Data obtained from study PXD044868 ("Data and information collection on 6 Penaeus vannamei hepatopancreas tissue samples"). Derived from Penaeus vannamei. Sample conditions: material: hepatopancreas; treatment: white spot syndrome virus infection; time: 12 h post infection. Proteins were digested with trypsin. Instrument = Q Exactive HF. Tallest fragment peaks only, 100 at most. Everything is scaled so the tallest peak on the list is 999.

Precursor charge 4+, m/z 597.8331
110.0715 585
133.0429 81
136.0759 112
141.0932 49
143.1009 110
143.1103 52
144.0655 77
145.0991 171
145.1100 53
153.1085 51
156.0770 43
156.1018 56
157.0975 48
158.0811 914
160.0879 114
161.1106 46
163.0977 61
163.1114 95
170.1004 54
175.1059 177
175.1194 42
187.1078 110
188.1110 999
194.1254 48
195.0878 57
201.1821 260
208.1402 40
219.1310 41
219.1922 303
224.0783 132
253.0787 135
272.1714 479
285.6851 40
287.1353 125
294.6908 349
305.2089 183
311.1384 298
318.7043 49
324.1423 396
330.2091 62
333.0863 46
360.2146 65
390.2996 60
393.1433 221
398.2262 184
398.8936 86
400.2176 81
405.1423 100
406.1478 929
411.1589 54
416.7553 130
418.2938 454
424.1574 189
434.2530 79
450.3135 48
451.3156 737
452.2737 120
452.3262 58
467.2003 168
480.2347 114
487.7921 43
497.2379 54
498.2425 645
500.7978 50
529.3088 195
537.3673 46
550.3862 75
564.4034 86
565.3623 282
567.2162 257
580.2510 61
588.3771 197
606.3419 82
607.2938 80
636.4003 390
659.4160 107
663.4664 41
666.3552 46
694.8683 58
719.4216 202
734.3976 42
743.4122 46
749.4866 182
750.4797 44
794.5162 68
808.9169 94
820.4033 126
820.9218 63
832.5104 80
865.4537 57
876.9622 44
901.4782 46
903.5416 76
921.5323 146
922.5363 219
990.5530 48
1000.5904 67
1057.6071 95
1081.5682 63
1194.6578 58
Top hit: (+304.21)-IFAIGDC(+57.02)IHGPMLAHK(+304.21)
Probability correct: 99%
Chemical formula: C94[13C]14H174N28[15N]2O26S2
Monoisotopic mass: 2387.3067 Da
Precursor mass error: -1.4 ppm
Bond coverage: 14 of 15
Protein: Dihydrolipoyl dehydrogenase, mitochondrial (C7M84_017415, A0A423SKE5)
Position in protein: 227-242
Neutral mass: 2387.303 Da
Stretches of unproven order: G5-D6
Matched peaks:
mz,ion
110.0715,imm(H)
133.0429,imm(C(cam))
294.6908,y2^2
330.2091,y3^2
333.0863,int(GDC(+57.02))
390.2996,a1
398.8936,y8^3
418.2938,b1
451.3156,y1
452.2737,y5^2
500.7978,y6^2
529.3088,y7^2
537.3673,a2
565.3623,b2
588.3771,y2
636.4003,b3
659.4160,y3
666.3552,b9^2
694.8683,b10^2
734.3976,y10^2
749.4866,b4
808.9169,b12^2
865.4537,b13^2
876.9622,y13^2
903.5416,y5
921.5323,b6
1000.5904,y6
1057.6071,y7
1081.5682,b7
1194.6578,b8